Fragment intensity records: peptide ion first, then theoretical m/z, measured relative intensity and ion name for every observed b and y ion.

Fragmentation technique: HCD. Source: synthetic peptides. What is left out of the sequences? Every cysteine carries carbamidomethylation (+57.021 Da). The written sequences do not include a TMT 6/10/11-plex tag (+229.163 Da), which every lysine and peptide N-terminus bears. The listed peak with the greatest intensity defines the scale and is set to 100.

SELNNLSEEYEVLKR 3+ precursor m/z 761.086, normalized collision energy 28
peak(175.119, 60) [y1]
peak(317.202, 20) [b1]
peak(372.768, 60) [y4 2+]
peak(446.245, 60) [b2]
peak(518.821, 80) [y6 2+]
peak(559.329, 40) [b3]
peak(583.343, 40) [y7 2+]
peak(673.372, 60) [b4]
peak(691.380, 20) [y9 2+]
peak(787.415, 100) [b5]
peak(861.965, 20) [y12 2+]
peak(900.499, 40) [b6]
peak(918.507, 40) [y13 2+]
peak(987.531, 20) [b7]
peak(1036.635, 20) [y6]
peak(1054.070, 60) [b14 2+]
peak(1116.573, 20) [b8]
peak(1245.616, 40) [b9]
peak(1294.720, 20) [y8]
peak(1381.752, 40) [y9]

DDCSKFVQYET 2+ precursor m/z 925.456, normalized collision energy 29
peak(345.197, 15) [b1]
peak(412.171, 2) [y3]
peak(460.224, 30) [b2]
peak(532.776, 15) [b5 2+]
peak(540.230, 3) [y4]
peak(606.310, 35) [b6 2+]
peak(620.255, 3) [b3]
peak(655.844, 54) [b7 2+]
peak(707.287, 3) [b4]
peak(719.874, 100) [b8 2+]
peak(801.405, 44) [b9 2+]
peak(865.927, 70) [b10 2+]
peak(1064.545, 3) [b5]
peak(1143.625, 1) [y7]
peak(1211.613, 3) [b6]
peak(1230.657, 1) [y8]
peak(1310.682, 4) [b7]
peak(1390.687, 5) [y9]
peak(1438.740, 2) [b8]
peak(1505.714, 2) [y10]

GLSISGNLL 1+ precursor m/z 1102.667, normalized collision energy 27
peak(287.192, 7) [b1]
peak(400.276, 31) [b2]
peak(487.308, 41) [b3]
peak(503.282, 2) [y5]
peak(600.392, 78) [b4]
peak(616.366, 2) [y6]
peak(687.424, 49) [b5]
peak(703.398, 2) [y7]
peak(744.445, 23) [b6]
peak(816.483, 2) [y8]
peak(858.488, 68) [b7]
peak(971.572, 100) [b8]

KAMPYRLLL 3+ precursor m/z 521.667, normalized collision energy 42
peak(132.102, 9) [y1]
peak(245.186, 11) [y2]
peak(294.218, 20) [b1 2+]
peak(329.736, 44) [b2 2+]
peak(395.257, 100) [b3 2+]
peak(443.783, 4) [b4 2+]
peak(514.371, 3) [y4]
peak(525.315, 35) [b5 2+]
peak(587.428, 5) [b1]
peak(603.365, 4) [b6 2+]
peak(658.465, 5) [b2]
peak(677.434, 4) [y5]
peak(774.487, 36) [y6]
peak(789.506, 9) [b3]
peak(905.528, 8) [y7]
peak(976.565, 18) [y8]

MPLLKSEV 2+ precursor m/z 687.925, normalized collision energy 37
peak(361.211, 100) [b1]
peak(458.263, 5) [b2]
peak(507.823, 7) [y7 2+]
peak(521.348, 14) [b5 2+]
peak(564.864, 7) [b6 2+]
peak(571.348, 14) [b3]
peak(629.386, 21) [b7 2+]
peak(684.432, 12) [b4]
peak(691.419, 21) [y4]
peak(804.503, 17) [y5]
peak(917.587, 7) [y6]
peak(1014.640, 83) [y7]

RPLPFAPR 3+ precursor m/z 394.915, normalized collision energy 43
peak(175.119, 100) [y1]
peak(193.639, 37) [b1 2+]
peak(242.166, 19) [b2 2+]
peak(272.172, 65) [y2]
peak(294.169, 13) [y5 2+]
peak(298.708, 56) [b3 2+]
peak(343.209, 54) [y3]
peak(347.234, 71) [b4 2+]
peak(386.271, 15) [b1]
peak(420.768, 50) [b5 2+]
peak(456.287, 10) [b6 2+]
peak(483.324, 8) [b2]
peak(490.277, 77) [y4]
peak(587.330, 85) [y5]
peak(596.408, 6) [b3]
peak(693.461, 2) [b4]
peak(700.414, 4) [y6]
peak(797.467, 21) [y7]
peak(840.529, 4) [b5]

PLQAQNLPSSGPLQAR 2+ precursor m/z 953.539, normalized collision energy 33
peak(175.119, 31) [y1]
peak(246.156, 10) [y2]
peak(327.223, 3) [b1]
peak(374.215, 7) [y3]
peak(440.307, 54) [b2]
peak(568.366, 67) [b3]
peak(584.352, 7) [y5]
peak(639.403, 34) [b4]
peak(641.373, 13) [y6]
peak(728.405, 8) [y7]
peak(767.461, 27) [b5]
peak(815.437, 6) [y8]
peak(881.504, 60) [b6]
peak(912.490, 100) [y9]
peak(994.588, 78) [b7]
peak(1025.574, 16) [y10]
peak(1139.617, 22) [y11]
peak(1178.673, 5) [b9]
peak(1265.705, 6) [b10]
peak(1267.675, 15) [y12]
peak(1322.727, 8) [b11]
peak(1338.712, 26) [y13]
peak(1466.771, 14) [y14]
peak(1532.863, 2) [b13]
peak(1579.855, 3) [y15]
peak(1731.959, 4) [b15]

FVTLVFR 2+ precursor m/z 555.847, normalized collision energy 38
peak(175.119, 90) [y1]
peak(322.187, 12) [y2]
peak(377.239, 37) [b1]
peak(421.256, 5) [y3]
peak(476.307, 27) [b2]
peak(534.340, 15) [y4]
peak(577.355, 71) [b3]
peak(635.388, 19) [y5]
peak(690.439, 100) [b4]
peak(734.456, 33) [y6]
peak(789.507, 62) [b5]

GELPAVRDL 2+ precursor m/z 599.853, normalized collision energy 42
peak(132.102, 4) [y1]
peak(247.129, 7) [y2]
peak(287.192, 13) [b1]
peak(403.230, 8) [y3]
peak(416.234, 73) [b2]
peak(476.793, 14) [b7 2+]
peak(529.318, 100) [b3]
peak(534.306, 11) [b8 2+]
peak(573.336, 3) [y5]
peak(626.371, 14) [b4]
peak(670.388, 34) [y6]
peak(697.408, 69) [b5]
peak(783.472, 20) [y7]
peak(796.477, 12) [b6]

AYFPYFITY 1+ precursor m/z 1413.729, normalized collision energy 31
peak(283.129, 2) [y2]
peak(301.207, 25) [b1]
peak(464.271, 74) [b2]
peak(611.339, 100) [b3]
peak(708.392, 9) [b4]
peak(803.397, 4) [y6]
peak(871.455, 39) [b5]
peak(950.466, 2) [y7]
peak(1018.524, 47) [b6]
peak(1131.608, 19) [b7]
peak(1232.655, 6) [b8]

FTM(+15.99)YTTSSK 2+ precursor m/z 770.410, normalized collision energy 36
peak(376.276, 47) [y1]
peak(377.239, 100) [b1]
peak(463.308, 42) [y2]
peak(478.286, 65) [b2]
peak(550.340, 67) [y3]
peak(625.322, 17) [b3]
peak(651.387, 75) [y4]
peak(752.435, 66) [y5]
peak(788.385, 12) [b4]
peak(889.433, 4) [b5]
peak(915.498, 63) [y6]
peak(990.480, 7) [b6]
peak(1077.512, 5) [b7]
peak(1163.582, 15) [y8]

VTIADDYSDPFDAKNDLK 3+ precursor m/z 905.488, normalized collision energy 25
peak(329.239, 6) [b1]
peak(376.276, 6) [y1]
peak(489.360, 16) [y2]
peak(543.370, 3) [b3]
peak(573.866, 32) [y6 2+]
peak(729.434, 6) [b5]
peak(753.440, 100) [y9 2+]
peak(844.461, 10) [b6]
peak(936.001, 13) [y12 2+]
peak(993.515, 10) [y13 2+]
peak(1086.547, 6) [y15 2+]
peak(1113.552, 13) [b16 2+]
peak(1193.613, 6) [y17 2+]
peak(1209.584, 35) [b9]
peak(1568.732, 6) [b12]